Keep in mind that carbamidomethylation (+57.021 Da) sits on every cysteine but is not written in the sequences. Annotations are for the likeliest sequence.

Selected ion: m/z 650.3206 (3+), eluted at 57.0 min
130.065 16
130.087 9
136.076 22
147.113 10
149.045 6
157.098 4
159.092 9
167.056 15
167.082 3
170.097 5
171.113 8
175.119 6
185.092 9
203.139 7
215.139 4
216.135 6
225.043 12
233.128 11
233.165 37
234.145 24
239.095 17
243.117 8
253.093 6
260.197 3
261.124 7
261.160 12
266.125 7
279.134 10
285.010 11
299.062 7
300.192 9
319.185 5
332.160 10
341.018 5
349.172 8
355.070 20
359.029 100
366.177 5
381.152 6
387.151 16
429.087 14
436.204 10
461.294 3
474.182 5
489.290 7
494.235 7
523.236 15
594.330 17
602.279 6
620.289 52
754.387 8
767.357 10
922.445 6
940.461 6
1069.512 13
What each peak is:
* 130.087 = y1-NH3
* 147.113 = y1
* 159.092 = immonium W
* 216.135 = y2-H2O
* 233.165 = a2
* 234.145 = y2
* 261.160 = b2
* 332.160 = FPS internal
* 349.172 = y3
* 366.177 = LDH internal
* 381.152 = DHQ internal
* 387.151 = PSSD internal
* 436.204 = y4
* 474.182 = PSSDS internal
* 494.235 = LDHQ internal
* 523.236 = y5
* 602.279 = y6-H2O
* 620.289 = y6
* 754.387 = b6
* 767.357 = y7
* 940.461 = b7
* 1069.512 = b8
Candidate sequences:
1) FLLDHQWELFPSSDSK | confident, 99%
PTMs: none; Formula: C91H129N21O27; Calculated monoisotopic mass: 1947.9367 Da; Precursor error: +1.7 ppm; Explained intensity: 42%; Cleavages seen: 11 of 15; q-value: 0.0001; Protein match: Rho GTPase activating protein 1 (ARHGAP1, A0A9L0R1P2); Order not fixed by the main ion series: F1-L2, L3-Q6

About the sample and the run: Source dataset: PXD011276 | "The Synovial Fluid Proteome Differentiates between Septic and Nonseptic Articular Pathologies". In terms of species, the sample is from Equus caballus. Protease for the digest: trypsin. Spectrometer: Q Exactive.